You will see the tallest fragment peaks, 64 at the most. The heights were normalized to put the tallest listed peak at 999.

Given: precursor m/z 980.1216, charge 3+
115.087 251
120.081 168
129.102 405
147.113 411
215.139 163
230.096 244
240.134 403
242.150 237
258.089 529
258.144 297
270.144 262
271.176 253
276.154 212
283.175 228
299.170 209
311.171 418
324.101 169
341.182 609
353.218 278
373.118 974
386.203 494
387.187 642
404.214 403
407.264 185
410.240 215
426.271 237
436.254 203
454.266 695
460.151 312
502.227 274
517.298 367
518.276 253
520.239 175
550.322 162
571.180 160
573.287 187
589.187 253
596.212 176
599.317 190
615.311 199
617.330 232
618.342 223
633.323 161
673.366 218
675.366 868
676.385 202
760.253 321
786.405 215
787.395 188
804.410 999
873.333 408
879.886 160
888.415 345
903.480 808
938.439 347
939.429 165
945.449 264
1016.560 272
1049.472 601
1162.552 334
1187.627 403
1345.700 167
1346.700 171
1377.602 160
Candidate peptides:
1. TPAAIYC[Carbamidomethyl]SGQIPC[Carbamidomethyl]DSEGNLVEGTIQEK at M+1 (0.90)
Mods: carbamidomethylation on C7 and carbamidomethylation on C13
Formula: C123H197N33O46S2
Bond coverage: 16 of 26
From protein: HMF1 (NCU09331, Q7SD54)
Fragment assignments: 804.410 y7, 373.118 int(PC[Carbamidomethyl]D), 675.366 y6, 903.480 y8, 454.266 b5, 387.187 y3-NH3, 341.182 b4, 1049.472 b10, 258.089 int(PC[Carbamidomethyl]), 386.203 y3-H2O, 147.113 y1, 129.102 y1-H2O, 404.214 y3, 240.134 int(PAA), 1187.627 y11, 517.298 y4, 888.415 y16++, 1162.552 b11, 460.151 int(PC[Carbamidomethyl]DS), 258.144 y2-H2O, 353.218 int(PAAI), 1016.560 y9, 270.144 b3, 230.096 int(PC[Carbamidomethyl]-CO), 242.150 a3, 426.271 a5, 617.330 b6, 618.342 y5, 786.405 y7-H2O, 276.154 y2, 299.170 int(GQI), 436.254 b5-H2O, 599.317 b6-H2O, 324.101 int(YC[Carbamidomethyl]), 215.139 int(TI)

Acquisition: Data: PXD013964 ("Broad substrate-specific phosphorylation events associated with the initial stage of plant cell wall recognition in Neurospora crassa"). The sample was sourced from Neurospora crassa. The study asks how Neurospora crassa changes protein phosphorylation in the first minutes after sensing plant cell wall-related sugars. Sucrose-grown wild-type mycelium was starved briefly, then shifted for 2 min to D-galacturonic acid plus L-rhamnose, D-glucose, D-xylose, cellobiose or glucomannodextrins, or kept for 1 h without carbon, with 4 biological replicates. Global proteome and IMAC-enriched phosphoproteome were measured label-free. The proteins had been digested by trypsin. MS instrument: Q Exactive.